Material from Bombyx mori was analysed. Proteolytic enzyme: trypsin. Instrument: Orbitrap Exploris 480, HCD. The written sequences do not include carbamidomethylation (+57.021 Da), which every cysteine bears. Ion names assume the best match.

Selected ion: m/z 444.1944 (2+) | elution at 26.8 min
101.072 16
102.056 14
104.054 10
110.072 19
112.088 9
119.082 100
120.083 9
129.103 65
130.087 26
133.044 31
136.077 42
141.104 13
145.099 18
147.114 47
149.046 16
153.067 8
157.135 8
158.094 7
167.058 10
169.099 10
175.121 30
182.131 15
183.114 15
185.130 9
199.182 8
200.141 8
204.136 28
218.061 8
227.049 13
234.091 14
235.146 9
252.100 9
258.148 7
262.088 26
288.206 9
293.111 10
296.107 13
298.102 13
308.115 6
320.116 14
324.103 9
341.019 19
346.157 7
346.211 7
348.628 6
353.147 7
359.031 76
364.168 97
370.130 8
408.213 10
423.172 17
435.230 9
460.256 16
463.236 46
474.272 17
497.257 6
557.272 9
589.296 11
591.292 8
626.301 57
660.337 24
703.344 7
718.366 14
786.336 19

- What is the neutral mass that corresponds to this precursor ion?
  In daltons, 886.374, from (m/z − 1.00728) × 2.

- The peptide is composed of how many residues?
  Residues: 7.

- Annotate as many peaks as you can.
  m/z 147.11: y1 +K
m/z 204.14: y2 +G
m/z 364.17: y3 +C
m/z 463.24: y4 +V
m/z 626.30: y5 +Y
m/z 786.34: y6 +C
m/z 262.09: b2 +TC
m/z 129.10: y1-H2O
m/z 130.09: y1-NH3
m/z 346.16: y3-H2O
m/z 234.09: a2
m/z 423.17: internal CYV
m/z 133.04: C(cam) immonium
m/z 136.08: Y immonium

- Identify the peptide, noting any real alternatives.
  TCYVCGK
Match confidence: high, 99%
Alternative assignments: n/a

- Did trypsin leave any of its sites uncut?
  Count: 0.

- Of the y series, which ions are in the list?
  y1, y2, y3, y4, y5 and y6.

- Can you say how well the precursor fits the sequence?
  A theoretical m/z of 444.1911 puts the error at +7.4 ppm.

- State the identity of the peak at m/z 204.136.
  m/z 204.136 is labelled y2, which refers to the last 2 residues (GK), charge 1+.